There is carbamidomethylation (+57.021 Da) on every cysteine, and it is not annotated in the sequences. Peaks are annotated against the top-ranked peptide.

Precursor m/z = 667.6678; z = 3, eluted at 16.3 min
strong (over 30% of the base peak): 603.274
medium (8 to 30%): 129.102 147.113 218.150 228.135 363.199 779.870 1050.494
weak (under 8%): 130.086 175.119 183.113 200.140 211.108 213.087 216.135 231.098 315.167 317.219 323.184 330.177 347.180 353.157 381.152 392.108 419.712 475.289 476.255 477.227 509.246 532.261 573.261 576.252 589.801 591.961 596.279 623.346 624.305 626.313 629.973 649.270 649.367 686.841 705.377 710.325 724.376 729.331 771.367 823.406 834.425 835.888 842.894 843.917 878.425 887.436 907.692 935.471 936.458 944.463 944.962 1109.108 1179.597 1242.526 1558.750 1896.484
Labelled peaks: 147.113: y(1) +K, 218.150: y(2) +A, 317.219: y(3) +V, 475.289: y(5) +SA, 705.377: y(7) +TE, 834.425: y(8) +E, 935.471: y(9) +T, 1050.494: y(10) +D, 589.801: y(11)^2 +K, 686.841: y(13)^2 +GH, 1558.750: y(15) +GE, 779.870: y(15)^2, 843.917: y(16)^2 +K, 887.436: y(17)^2 +S, 591.961: y(17)^3, 944.463: y(18)^2 +N, 629.973: y(18)^3, 228.135: b(2) +IN, 315.167: b(3) +S, 823.406: b(8), 476.255: b(9)^2 +K, 842.894: b(16)^2, 129.102: y(1)-H2O, 130.086: y(1)-NH3, 771.367: y(15)-NH3^2, 878.425: y(17)-H2O^2, 211.108: b(2)-NH3, 200.140: a(2), 323.184: int. GHK, 330.177: int. NSK, 381.152: int. GEGH, 944.962: y(18)^2 13C
Peptide call: INSKGEGHKDTETESAVAK (0.99)
Modified residues: none | Calculated monoisotopic mass: 1999.9811 Da | Mass error: +0.3 ppm | Protein: Titin (TTN, Q8WZ42) | Location: 3592-3610 | Observed mass: 1999.982 Da

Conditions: The sample was prepared from Homo sapiens. The sample: clinical group: histologically normal; time: fetal; material: heart; extract: basic reversed-phase peptide fractionation; method: basic reversed-phase fractionation, LTQ Orbitrap Elite; fraction: 15. The digesting enzyme was trypsin. Fragmentation mode: HCD.